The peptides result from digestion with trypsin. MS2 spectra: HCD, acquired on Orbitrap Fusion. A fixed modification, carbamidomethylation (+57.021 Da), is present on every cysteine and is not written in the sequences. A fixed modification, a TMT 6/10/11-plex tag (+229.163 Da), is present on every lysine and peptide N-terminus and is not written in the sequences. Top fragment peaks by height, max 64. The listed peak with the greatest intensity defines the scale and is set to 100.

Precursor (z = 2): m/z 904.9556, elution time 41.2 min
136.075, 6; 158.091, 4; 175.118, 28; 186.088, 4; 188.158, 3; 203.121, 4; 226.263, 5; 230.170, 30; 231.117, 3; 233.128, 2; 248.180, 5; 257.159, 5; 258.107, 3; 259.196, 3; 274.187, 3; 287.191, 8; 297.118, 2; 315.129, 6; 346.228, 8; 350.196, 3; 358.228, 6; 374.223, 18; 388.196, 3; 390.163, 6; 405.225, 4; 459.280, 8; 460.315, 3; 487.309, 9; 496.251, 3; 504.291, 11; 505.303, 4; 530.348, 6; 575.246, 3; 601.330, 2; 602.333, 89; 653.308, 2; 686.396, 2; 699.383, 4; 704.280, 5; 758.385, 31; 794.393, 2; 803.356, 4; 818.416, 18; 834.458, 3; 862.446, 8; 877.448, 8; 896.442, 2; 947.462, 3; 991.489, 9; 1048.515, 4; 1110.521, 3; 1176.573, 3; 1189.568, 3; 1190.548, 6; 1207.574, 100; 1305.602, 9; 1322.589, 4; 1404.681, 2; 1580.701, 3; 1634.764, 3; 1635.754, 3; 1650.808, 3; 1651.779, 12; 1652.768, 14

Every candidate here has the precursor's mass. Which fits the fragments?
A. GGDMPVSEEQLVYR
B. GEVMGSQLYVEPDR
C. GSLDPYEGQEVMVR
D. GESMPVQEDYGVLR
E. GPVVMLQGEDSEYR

Which one? C, GSLDPYEGQEVMVR. The counts of b and y ions that match are 3 for A, 3 for B, 20 for C, 3 for D and 3 for E.

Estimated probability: 0.99
Labelled peaks:
immonium Y: 136.075
y1-NH3: 158.091
y1: 175.118
int. GQ: 186.088
int. VM-CO: 203.121
tag ion: 230.170
int. VM: 231.117
y2-NH3: 257.159
int. QE: 258.107
a1: 259.196
y2: 274.187
b1: 287.191
int. EGQ-H2O: 297.118
int. EGQ: 315.129
a2: 346.228
b2: 374.223
y3-NH3: 388.196
int. PYE: 390.163
y3: 405.225
b3: 487.309
y4: 504.291
int. PYEGQ: 575.246
b4: 602.333
b5: 699.383
y7: 818.416
a6: 834.458
b6: 862.446
precursor-NH3++: 896.442
y8: 947.462
b7: 991.489
b8: 1048.515
y9: 1110.521
b9: 1176.573
y10-H2O: 1189.568
y10-NH3: 1190.548
y10: 1207.574
b10: 1305.602
y11: 1322.589
b11: 1404.681